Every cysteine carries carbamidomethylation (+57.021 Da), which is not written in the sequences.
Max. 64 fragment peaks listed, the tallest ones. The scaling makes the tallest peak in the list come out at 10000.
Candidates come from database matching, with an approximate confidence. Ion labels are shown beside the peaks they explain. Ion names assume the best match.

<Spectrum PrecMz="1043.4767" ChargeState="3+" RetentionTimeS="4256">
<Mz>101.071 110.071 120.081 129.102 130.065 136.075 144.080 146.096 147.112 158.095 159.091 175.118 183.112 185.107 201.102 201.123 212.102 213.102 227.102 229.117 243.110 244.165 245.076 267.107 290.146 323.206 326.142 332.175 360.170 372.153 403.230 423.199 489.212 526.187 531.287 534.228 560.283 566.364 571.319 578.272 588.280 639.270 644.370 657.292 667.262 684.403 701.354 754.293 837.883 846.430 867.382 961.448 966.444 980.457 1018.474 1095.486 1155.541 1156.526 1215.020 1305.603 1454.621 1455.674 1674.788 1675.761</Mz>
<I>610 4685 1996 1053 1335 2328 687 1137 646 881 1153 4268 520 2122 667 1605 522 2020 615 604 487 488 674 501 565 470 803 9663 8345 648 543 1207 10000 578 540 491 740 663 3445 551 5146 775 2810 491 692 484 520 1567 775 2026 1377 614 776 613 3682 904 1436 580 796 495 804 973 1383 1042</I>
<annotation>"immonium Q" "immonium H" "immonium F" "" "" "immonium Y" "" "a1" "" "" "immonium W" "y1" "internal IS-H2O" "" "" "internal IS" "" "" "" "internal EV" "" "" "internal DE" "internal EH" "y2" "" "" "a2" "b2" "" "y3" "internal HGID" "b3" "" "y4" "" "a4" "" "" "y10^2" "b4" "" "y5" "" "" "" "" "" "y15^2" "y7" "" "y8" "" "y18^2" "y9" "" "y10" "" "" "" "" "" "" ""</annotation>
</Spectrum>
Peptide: [Delta:H(2)C(2)]-FWEVISDEHGIDPTGTYHGDSDLQLDR, 90%
Modifications: an acetaldehyde adduct on the N-terminus
Theoretical neutral mass: 3127.4159 Da
Precursor mass error: -2.4 ppm
Matched intensity: 68%
Bonds covered: 14 of 26
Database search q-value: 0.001
Protein match: Tubulin beta chain (TUBB, P07437)
Location: 20-46
Precursor neutral mass: 3127.408 Da
Residues the ladder does not order: F1-W2, I5-H9, G10-D12, P13-Y17, S21-D22

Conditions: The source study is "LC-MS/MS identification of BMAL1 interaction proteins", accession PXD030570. Taxonomy: Homo sapiens. Protease for the digest: trypsin. The peptide ions were fragmented by HCD; the mass spectrometer was Q Exactive.